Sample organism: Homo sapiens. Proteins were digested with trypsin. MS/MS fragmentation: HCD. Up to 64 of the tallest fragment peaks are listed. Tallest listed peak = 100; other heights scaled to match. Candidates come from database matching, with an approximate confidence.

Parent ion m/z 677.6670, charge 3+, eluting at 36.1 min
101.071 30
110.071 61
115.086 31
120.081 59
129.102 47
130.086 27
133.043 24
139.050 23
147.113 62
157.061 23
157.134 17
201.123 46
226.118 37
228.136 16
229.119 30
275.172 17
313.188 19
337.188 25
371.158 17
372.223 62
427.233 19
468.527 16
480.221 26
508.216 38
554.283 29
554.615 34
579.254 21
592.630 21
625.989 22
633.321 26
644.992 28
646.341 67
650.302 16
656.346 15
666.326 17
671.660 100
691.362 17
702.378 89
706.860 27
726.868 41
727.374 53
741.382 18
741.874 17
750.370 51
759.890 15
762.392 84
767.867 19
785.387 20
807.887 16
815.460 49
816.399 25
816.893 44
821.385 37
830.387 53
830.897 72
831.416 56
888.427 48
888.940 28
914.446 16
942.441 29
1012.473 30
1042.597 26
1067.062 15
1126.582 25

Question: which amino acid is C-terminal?
Lysine, written K.

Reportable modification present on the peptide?
Modified: yes (acetylation on the N-terminus and carbamidomethylation on C16).

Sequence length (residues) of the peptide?
A total of 19 residues.

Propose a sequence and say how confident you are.
[Acetyl]-GGVDHAAAFGRIAFSC[Carbamidomethyl]PQK
Match confidence: high

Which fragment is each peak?
147.11 → y1
275.17 → y2
372.22 → y3
691.36 → y12 2+
726.87 → y13 2+
762.39 → y14 2+
888.43 → y16 2+
592.63 → y16 3+
157.06 → b2
371.16 → b4
508.22 → b5
579.25 → b6
650.30 → b7
633.32 → b13 2+
706.86 → b14 2+
750.37 → b15 2+
830.39 → b16 2+
129.10 → y1-H2O
130.09 → y1-NH3
139.05 → b2-H2O
741.38 → b15-H2O 2+
741.87 → b15-NH3 2+
821.39 → b16-H2O 2+
228.14 → a3
480.22 → a5
671.66 → precursor-H2O 3+
226.12 → int(PQ)
101.07 → immonium Q
110.07 → immonium H
120.08 → immonium F
133.04 → immonium C(cam)
727.37 → y13 2+ isotope